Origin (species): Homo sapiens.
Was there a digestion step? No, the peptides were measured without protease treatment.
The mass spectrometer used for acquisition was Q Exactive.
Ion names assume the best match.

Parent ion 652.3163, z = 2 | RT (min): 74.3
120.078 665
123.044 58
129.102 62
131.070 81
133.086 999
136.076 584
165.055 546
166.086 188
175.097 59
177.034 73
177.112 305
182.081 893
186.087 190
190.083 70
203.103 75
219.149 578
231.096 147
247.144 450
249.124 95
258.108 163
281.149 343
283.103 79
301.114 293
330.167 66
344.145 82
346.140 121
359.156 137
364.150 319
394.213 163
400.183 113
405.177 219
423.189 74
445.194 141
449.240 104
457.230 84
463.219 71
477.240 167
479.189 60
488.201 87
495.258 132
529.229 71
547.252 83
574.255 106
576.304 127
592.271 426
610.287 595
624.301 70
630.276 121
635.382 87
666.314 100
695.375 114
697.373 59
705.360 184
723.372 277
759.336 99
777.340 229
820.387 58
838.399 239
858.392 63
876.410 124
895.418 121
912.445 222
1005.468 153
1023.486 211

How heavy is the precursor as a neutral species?
In daltons, 1302.618, from (m/z − 1.00728) × 2.

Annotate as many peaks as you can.
182.081: y1
281.149: y2
247.144: b2
394.213: b3
495.258: b4
610.287: b5
723.372: b6
838.399: b7
895.418: b8
1023.486: b9
705.360: b6-H2O
820.387: b7-H2O
1005.468: b9-H2O
219.149: a2
695.375: a6
186.087: int. GQ
249.124: int. FT
301.114: int. DGQ
330.167: int. TDI
344.145: int. DID
346.140: int. FTD-H2O
364.150: int. FTD
400.183: int. DGQV
445.194: int. TDID
463.219: int. VFTD
136.076: Imm-Y

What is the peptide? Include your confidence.
FVFTDIDGQVY 0.99